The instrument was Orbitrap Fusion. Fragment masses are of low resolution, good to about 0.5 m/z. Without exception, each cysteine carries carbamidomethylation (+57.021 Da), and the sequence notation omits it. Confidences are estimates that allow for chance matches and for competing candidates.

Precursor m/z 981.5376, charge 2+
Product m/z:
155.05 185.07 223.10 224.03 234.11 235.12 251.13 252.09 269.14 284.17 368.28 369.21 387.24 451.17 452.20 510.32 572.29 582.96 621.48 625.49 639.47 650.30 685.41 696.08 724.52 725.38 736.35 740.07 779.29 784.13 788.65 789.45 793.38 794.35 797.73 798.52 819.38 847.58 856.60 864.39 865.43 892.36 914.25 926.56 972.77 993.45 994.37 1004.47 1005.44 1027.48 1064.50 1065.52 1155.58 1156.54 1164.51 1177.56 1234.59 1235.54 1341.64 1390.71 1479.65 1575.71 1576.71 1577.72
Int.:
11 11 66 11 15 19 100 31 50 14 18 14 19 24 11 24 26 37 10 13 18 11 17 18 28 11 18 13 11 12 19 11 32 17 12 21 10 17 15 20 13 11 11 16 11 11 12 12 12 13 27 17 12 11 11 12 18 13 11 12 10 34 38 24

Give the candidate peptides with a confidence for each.
#1 HLK(+8)PHWNDGAILGFVNK(+8) (prob. 99%)

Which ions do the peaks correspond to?
b2 (251.13) | a2 (223.10) | y2 (269.14) | b14-H2O (1576.71) | b10++ (582.96) | y14 (1575.71) | b13++ (724.52) | y5 (572.29) | b14-H2O isotope (1577.72) | y7 (798.52) | y14++ (788.65) | b3 (387.24) | b12++ (696.08) | y3 (368.28) | b11++ (639.47) | b15++ or y15-H2O++ (847.58) | y6 (685.41) | y9 (926.56) | y15++ (856.60) | y13++ (740.07) | b12 (1390.71) | y11 (1155.58) | y12 (1341.64) | prec-H2O++ (972.77) | y1 (155.05) | b10 (1164.51) | b5 (621.48)

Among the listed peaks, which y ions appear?
y1, y2, y3, y5, y6, y7, y9, y11, y12, y13, y14 and y15.